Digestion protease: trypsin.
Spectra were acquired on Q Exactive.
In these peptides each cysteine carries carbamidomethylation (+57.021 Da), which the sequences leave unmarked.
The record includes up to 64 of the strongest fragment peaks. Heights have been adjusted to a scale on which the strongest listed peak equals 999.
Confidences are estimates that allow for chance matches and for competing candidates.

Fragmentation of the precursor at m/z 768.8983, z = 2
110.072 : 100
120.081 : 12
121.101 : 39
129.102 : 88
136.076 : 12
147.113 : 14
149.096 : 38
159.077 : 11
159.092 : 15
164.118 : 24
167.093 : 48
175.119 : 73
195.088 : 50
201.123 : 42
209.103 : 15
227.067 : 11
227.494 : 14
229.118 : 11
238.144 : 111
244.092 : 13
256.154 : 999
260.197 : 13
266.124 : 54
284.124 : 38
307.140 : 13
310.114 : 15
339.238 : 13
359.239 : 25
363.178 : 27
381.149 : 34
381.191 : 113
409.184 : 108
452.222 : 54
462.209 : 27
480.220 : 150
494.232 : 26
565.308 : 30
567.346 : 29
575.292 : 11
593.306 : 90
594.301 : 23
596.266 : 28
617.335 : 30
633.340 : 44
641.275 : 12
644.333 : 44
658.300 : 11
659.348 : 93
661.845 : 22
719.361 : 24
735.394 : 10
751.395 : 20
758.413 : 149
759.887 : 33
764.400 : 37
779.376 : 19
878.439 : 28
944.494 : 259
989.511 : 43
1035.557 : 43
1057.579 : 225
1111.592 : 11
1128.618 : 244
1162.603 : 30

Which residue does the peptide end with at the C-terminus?
Arginine, R.

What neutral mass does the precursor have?
1535.782 Da [(m/z − 1.00728) × 2].

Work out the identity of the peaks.
* 175.119 = y1 +R
* 359.239 = y3 +AL
* 659.348 = y6 +NGE
* 758.413 = y7 +V
* 944.494 = y8 +W
* 1057.579 = y9 +L
* 1128.618 = y10 +A
* 633.340 = y11++ +H
* 661.845 = y12++ +G
* 719.361 = y13++ +D
* 409.184 = b4
* 480.220 = b5 +A
* 593.306 = b6 +L
* 779.376 = b7 +W
* 878.439 = b8 +V
* 1111.592 = y10-NH3
* 462.209 = b5-H2O
* 575.292 = b6-H2O
* 381.191 = b7-H2O++
* 452.222 = a5
* 565.308 = a6
* 759.887 = prec-H2O++
* 167.093 = GH-CO internal
* 195.088 = GH internal
* 209.103 = HA internal
* 266.124 = GHA internal
* 310.114 = DGH internal
* 381.149 = DGHA internal
* 110.072 = immonium H
* 159.092 = immonium W

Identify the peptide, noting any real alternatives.
VDGHALWVNGEALR
Estimated probability: 99%